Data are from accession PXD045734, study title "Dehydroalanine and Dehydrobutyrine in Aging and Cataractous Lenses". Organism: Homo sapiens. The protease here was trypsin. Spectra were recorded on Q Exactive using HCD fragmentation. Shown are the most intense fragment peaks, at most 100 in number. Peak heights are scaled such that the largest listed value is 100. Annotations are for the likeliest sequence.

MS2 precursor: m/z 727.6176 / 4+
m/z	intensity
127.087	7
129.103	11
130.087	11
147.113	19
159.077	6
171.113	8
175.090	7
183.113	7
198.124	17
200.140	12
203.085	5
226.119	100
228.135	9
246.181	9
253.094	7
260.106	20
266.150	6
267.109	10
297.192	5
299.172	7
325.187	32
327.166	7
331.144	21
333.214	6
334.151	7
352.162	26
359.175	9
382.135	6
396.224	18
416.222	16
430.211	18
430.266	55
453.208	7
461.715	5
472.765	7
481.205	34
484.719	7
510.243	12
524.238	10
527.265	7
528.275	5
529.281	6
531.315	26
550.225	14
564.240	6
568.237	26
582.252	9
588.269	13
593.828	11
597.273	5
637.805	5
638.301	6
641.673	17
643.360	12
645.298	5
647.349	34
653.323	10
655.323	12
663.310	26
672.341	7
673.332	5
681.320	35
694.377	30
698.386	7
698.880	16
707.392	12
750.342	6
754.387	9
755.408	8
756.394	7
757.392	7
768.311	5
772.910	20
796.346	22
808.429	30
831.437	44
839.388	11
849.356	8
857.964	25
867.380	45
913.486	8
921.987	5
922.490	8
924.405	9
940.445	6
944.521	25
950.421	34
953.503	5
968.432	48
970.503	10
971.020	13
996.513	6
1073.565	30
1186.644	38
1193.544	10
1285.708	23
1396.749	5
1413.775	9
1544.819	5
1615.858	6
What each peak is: 147.11 -> y1; 246.18 -> y2; 333.21 -> y3; 430.27 -> y4; 531.32 -> y5; 694.38 -> y6; 831.44 -> y7; 416.22 -> y7(2+); 944.52 -> y8; 472.77 -> y8(2+); 1073.57 -> y9; 1186.64 -> y10; 593.83 -> y10(2+); 396.22 -> y10(3+); 1285.71 -> y11; 643.36 -> y11(2+); 1413.78 -> y12; 707.39 -> y12(2+); 1544.82 -> y13; 772.91 -> y13(2+); 1615.86 -> y14; 808.43 -> y14(2+); 857.96 -> y15(2+); 921.99 -> y16(2+); 647.35 -> y17(3+); 352.16 -> b3; 481.21 -> b4; 568.24 -> b5; 681.32 -> b6; 796.35 -> b7; 867.38 -> b8; 968.43 -> b9; 484.72 -> b9(2+); 1193.54 -> b11; 597.27 -> b11(2+); 129.10 -> y1-H2O; 130.09 -> y1-NH3; 528.28 -> y9-H2O(2+); 1396.75 -> y12-NH3; 698.39 -> y12-H2O(2+); 698.88 -> y12-NH3(2+); 913.49 -> y16-NH3(2+); 334.15 -> b3-H2O; 550.23 -> b5-H2O; 663.31 -> b6-H2O; 950.42 -> b9-H2O; 524.24 -> b10-H2O(2+); 588.27 -> b11-H2O(2+); 637.81 -> b12-H2O(2+); 638.30 -> b12-NH3(2+); 453.21 -> a4; 653.32 -> a6; 839.39 -> a8; 171.11 -> VA internal; 175.09 -> AM-CO internal; 198.12 -> PQ-CO internal; 200.14 -> QV-CO internal; 203.09 -> AM internal; 226.12 -> PQ internal; 228.14 -> QV internal; 253.09 -> DH internal; 260.11 -> MQ internal; 267.11 -> HE internal; 299.17 -> QVA internal; 325.19 -> PQV internal; 327.17 -> TPQ internal; 331.14 -> AMQ internal; 359.18 -> MQV internal; 382.14 -> DHE internal; 430.21 -> QVAM internal; 527.27 -> PQVAM internal; 655.32 -> PQVAMQ internal; 922.49 -> y16(2+) isotope
Best hit: VDHESLN(deam)ATPQVAMQVLEIHYTPSVK (99%)
Formula: C128H203N33O42S; Precursor mass error: -2.4 ppm; Cleavages seen: 23 of 25; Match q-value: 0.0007; Taxon: Homo sapiens; Observed mass: 2906.441 Da